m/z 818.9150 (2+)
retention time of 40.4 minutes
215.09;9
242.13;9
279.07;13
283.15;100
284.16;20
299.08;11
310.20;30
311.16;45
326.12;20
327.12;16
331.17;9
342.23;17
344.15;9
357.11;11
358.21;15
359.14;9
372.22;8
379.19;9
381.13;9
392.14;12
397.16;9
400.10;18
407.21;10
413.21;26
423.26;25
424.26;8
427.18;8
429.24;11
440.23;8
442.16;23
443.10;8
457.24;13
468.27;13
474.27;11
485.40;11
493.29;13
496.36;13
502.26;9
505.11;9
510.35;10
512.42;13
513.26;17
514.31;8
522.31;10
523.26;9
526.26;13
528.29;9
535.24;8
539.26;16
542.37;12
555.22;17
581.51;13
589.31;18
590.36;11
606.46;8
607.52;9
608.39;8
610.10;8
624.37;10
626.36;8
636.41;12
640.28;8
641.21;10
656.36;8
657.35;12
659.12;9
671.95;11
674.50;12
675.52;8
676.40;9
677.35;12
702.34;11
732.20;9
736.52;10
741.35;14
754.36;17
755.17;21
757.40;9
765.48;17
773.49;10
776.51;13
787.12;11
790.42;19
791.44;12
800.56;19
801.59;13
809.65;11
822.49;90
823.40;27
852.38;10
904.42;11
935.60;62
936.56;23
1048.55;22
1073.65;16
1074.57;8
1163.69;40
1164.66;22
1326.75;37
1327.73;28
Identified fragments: 283.15 (a2), 310.20 (y2), 311.16 (b2), 423.26 (y3), 424.26 (y3 isotope), 468.27 (y8²⁺), 474.27 (b3), 522.31 (y4), 589.31 (b4), 636.41 (y5), 702.34 (b5), 765.48 (y6), 822.49 (y7), 823.40 (y7 isotope), 935.60 (y8), 936.56 (y8 isotope), 1048.55 (y9), 1163.69 (y10), 1164.66 (y10 isotope), 1326.75 (y11)
Candidate: FYYDLLGENVLYK
Certainty: 99%
Chemical formula: C80H113N15O22; Calculated monoisotopic mass: 1635.8185 Da; Precursor mass error: -1.8 ppm; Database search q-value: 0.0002; Observed mass: 1635.815 Da; Residues whose order the peaks leave open: F1-Y2, Y12-K13

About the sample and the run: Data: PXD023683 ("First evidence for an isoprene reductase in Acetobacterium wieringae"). The sample: organism: enrichment culture (Acetobacterium wieringae and Comamonas sp.); material: cells; medium: H2/bicarbonate minimal medium; treatment: no isoprene; time: 10 days. Digestion: trypsin. Instrument used: Orbitrap Fusion Lumos. Fragmentation used: HCD. Fragment tolerance: 0.5 m/z.